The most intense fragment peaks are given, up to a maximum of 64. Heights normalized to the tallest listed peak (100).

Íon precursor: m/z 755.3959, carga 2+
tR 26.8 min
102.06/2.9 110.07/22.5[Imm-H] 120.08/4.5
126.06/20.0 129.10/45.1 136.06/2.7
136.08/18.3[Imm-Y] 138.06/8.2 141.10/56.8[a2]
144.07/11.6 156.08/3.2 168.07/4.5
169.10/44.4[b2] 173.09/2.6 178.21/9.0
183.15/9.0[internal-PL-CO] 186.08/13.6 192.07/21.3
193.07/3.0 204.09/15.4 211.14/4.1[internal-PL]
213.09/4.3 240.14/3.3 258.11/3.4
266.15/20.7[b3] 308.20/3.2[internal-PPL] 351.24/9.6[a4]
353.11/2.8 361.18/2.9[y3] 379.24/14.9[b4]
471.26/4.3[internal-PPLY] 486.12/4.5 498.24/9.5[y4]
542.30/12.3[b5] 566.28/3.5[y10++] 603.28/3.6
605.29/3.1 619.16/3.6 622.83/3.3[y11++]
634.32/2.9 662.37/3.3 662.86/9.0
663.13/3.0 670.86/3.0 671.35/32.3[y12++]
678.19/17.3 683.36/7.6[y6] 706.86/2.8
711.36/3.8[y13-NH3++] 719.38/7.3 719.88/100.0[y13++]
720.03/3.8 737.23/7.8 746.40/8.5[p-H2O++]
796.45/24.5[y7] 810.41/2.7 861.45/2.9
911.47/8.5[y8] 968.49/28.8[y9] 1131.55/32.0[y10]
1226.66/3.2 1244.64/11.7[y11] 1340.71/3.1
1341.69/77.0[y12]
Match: APPLYGDLGKHARD (prob. 99%)
Theoretical neutral mass: 1508.7736 Da
Share of listed intensity explained: 68%
Cleavages seen: 10 of 13
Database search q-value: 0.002
Measured neutral mass: 1508.777 Da
Order taken from the database: G9-K10, A12-D14

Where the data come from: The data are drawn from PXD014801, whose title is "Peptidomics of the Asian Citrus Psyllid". Species sampled: Diaphorina citri. Digestion: none; peptides measured without protease treatment. Instrument used: Orbitrap Fusion Lumos.